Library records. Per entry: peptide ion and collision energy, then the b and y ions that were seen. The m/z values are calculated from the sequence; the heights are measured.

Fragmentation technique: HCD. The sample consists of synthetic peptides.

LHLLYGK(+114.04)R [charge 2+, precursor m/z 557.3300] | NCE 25
[175.119 30] y1;
[251.150 760] b2;
[364.234 420] b3;
[474.278 160] y3;
[477.318 130] b4;
[500.788 450] y7^2;
[637.342 330] y4;
[640.382 70] b5;
[750.426 490] y5;
[863.510 1000] y6;
[939.541 20] b7

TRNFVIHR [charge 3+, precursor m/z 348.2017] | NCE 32
[156.593 90] y2^2;
[175.119 750] y1;
[213.135 50] y3^2;
[258.156 200] b2;
[312.178 660] y2;
[372.199 850] b3;
[425.262 1000] y3;
[519.267 760] b4;
[524.330 120] y4;
[618.336 160] b5

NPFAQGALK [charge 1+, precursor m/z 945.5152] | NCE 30
[147.113 220] y1;
[212.103 340] b2;
[260.197 120] y2;
[331.234 130] y3;
[359.171 760] b3;
[388.255 870] y4;
[430.208 660] b4;
[516.314 600] y5;
[558.267 450] b5;
[587.351 1000] y6;
[615.289 300] b6;
[686.326 940] b7;
[734.420 360] y7;
[799.410 250] b8;
[831.472 980] y8

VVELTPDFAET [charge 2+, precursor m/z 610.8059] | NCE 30
[120.066 1000] y1;
[199.144 927] b2;
[249.108 177] y2;
[328.187 625] b3;
[441.271 198] b4;
[542.318 458] b5;
[679.293 469] y6;
[754.398 219] b7;
[780.341 83] y7;
[901.467 167] b8;
[972.504 94] b9

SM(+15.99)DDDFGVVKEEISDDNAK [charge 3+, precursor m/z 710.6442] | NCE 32
[147.113 240] y1;
[218.150 170] y2;
[235.075 450] b2;
[332.193 230] y3;
[350.102 120] b3;
[447.220 270] y4;
[465.129 60] b4;
[562.247 150] y5;
[574.775 350] y10^2;
[580.156 70] b5;
[624.309 220] y11^2;
[649.279 700] y6;
[673.844 40] y12^2;
[702.354 350] y13^2;
[762.363 340] y7;
[775.888 310] y14^2;
[784.245 40] b7;
[833.402 240] y15^2;
[883.314 50] b8;
[890.915 250] y16^2;
[891.405 590] y8;
[948.429 1000] y17^2;
[982.382 20] b9;
[1020.448 600] y9;
[1021.947 30] y18^2;
[1148.543 350] y10;
[1247.611 250] y11;
[1346.680 20] y12;
[1368.562 20] b12;
[1403.701 60] y13

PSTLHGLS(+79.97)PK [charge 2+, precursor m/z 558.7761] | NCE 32
[147.113 310] y1;
[185.092 390] b2;
[244.166 1000] y2;
[286.140 410] b3;
[359.668 150] y6^2;
[399.224 110] b4;
[411.164 100] y3;
[416.210 60] y7^2;
[466.734 160] y8^2;
[524.248 50] y4;
[536.283 270] b5;
[581.269 310] y5;
[593.304 60] b6;
[718.328 450] y6;
[831.412 180] y7;
[932.460 220] y8;
[1019.492 370] y9

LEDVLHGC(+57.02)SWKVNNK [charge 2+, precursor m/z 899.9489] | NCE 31
[147.113 67] y1;
[243.134 267] b2;
[261.156 400] y2;
[358.161 1000] b3;
[375.199 800] y3;
[457.229 600] b4;
[474.267 533] y4;
[570.313 200] b5;
[602.362 267] y5;
[615.296 867] y10^2;
[671.838 200] y11^2;
[707.372 600] b6;
[712.853 200] b12^2;
[721.372 200] y12^2;
[764.394 133] b7;
[769.875 200] b13^2;
[778.886 267] y13^2;
[788.441 67] y6;
[826.896 133] b14^2;
[843.407 67] y14^2;
[875.473 200] y7;
[924.424 200] b8;
[1011.456 133] b9;
[1035.504 133] y8;
[1092.526 867] y9;
[1197.536 200] b10;
[1229.584 667] y10;
[1325.631 400] b11;
[1342.668 200] y11;
[1424.699 133] b12;
[1538.742 67] b13

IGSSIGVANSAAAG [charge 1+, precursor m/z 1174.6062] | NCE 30
[171.113 306] b2;
[258.145 673] b3;
[345.177 1000] b4;
[376.183 367] y5;
[458.261 286] b5;
[490.226 306] y6;
[515.282 796] b6;
[561.263 490] y7;
[614.351 1000] b7;
[685.388 939] b8;
[717.353 775] y9;
[799.431 633] b9;
[886.463 796] b10;
[957.500 449] b11